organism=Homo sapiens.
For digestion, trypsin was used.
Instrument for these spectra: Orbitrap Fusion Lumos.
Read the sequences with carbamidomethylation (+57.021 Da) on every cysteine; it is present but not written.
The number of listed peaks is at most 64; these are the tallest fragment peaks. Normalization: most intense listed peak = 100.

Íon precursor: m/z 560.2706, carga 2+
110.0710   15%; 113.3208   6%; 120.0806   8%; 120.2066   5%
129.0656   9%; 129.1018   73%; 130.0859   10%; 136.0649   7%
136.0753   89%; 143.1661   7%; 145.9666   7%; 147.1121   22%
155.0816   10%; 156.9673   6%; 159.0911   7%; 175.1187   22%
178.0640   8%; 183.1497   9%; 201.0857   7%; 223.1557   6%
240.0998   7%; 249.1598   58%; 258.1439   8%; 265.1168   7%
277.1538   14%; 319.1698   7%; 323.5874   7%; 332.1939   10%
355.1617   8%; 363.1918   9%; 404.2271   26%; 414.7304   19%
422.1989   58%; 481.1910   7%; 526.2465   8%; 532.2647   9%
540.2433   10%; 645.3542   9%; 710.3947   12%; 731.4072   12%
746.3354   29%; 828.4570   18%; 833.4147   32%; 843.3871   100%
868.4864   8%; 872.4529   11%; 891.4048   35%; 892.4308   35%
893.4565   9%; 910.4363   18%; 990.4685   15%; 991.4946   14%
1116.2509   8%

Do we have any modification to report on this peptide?
The answer is no.

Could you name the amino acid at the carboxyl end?
It is lysine (K).

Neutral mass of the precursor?
It comes to 1118.527 Da, via (m/z − 1.00728) × 2.

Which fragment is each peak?
147.1121 y1 +K; 363.1918 y3 +SE; 526.2465 y4 +Y; 746.3354 y6 +GY; 843.3871 y7 +P; 422.1989 y7^2+; 277.1538 b2 +YL; 129.1018 y1-H2O; 130.0859 y1-NH3; 258.1439 y2-H2O; 249.1598 a2; 155.0816 internal-PG; 136.0753 imm Y

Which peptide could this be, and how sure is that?
YLPGYYSEK
ID confidence: 99%